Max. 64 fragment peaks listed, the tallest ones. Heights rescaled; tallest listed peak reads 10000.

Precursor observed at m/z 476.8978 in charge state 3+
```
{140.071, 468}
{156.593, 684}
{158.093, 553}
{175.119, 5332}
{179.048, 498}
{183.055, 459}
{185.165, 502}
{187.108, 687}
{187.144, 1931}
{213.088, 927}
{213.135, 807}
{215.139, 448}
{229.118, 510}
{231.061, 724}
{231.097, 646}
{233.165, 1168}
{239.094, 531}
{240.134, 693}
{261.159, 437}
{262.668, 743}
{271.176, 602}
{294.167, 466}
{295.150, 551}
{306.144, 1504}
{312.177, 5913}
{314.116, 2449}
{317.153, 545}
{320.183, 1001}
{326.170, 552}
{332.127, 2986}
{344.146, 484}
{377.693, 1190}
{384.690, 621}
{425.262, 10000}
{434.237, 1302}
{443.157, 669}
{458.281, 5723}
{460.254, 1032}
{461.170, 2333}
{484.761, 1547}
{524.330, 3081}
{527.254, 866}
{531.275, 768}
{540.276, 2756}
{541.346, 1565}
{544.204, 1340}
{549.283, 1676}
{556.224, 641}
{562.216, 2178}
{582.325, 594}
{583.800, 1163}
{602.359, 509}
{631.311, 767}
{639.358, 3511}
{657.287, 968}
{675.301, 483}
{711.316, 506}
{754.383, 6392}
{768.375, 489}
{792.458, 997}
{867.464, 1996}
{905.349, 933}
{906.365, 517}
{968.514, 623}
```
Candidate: [+43.0058]-C[+57.0215]KETLDDVLHR
Reliability: 90%
Error: -7.8 ppm; Bonds covered: 9 of 10; Protein: Capping protein, Arp2/3 and myosin-I linker protein 2 (CARMIL2, Q6F5E8); Stretches of unproven order: C1-K2
Labelled peaks: 425.26 y3; 754.38 y6; 312.18 y2; 175.12 y1; 639.36 y5; 524.33 y4; 540.28 y9-H2O 2+; 867.46 y7; 187.14 TL-CO internal; 549.28 y9 2+; 484.76 y8 2+; 434.24 y7 2+; 377.69 y6 2+; 320.18 y5 2+; 213.14 y3 2+; 262.67 y4 2+; 231.06 DD internal; 156.59 y2 2+; 231.10 b3 2+; 968.51 y8; 158.09 y1-NH3; 295.15 y2-NH3; 229.12 LD internal; 344.15 LDD internal; 294.17 y2-H2O; 215.14 TL internal

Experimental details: Species: Homo sapiens. Experimental condition: run type: fraction series; strain: Jurkat; material: cell lysate; extract: ubiquitinated peptides (COFRADIC enrichment); method: Q Exactive. Proteolytic enzyme: trypsin. Fragmentation by HCD.